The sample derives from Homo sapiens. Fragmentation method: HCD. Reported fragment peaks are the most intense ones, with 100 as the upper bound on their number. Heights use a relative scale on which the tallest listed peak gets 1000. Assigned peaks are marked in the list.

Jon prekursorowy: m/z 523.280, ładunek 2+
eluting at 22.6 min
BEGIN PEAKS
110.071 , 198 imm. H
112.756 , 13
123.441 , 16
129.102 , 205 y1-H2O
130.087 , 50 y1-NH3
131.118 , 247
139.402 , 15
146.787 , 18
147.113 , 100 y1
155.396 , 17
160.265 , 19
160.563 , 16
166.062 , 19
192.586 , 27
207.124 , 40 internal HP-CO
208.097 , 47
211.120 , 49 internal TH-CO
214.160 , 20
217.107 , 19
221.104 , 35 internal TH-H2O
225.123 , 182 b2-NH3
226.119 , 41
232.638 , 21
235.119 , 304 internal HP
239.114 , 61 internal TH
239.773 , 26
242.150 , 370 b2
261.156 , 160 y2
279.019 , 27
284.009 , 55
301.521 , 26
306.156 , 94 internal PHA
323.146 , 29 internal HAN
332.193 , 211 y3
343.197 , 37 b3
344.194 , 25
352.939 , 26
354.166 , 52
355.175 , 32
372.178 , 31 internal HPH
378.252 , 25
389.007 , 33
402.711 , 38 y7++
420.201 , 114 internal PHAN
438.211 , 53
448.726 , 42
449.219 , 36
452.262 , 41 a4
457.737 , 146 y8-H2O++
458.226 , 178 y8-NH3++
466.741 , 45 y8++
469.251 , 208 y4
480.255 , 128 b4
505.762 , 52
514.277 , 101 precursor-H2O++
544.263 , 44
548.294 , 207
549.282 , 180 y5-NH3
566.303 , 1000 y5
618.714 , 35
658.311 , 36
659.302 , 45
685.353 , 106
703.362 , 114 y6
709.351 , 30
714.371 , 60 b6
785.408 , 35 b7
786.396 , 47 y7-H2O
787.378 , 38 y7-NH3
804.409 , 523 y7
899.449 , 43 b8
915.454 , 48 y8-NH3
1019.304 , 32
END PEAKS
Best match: IQTHPHANK 0.99
Mods: none
Calculated monoisotopic mass: 1044.5465 Da
Backbone bonds with an ion: 8 of 8
Species: Homo sapiens
Measured neutral mass: 1044.545 Da
Order taken from the database: none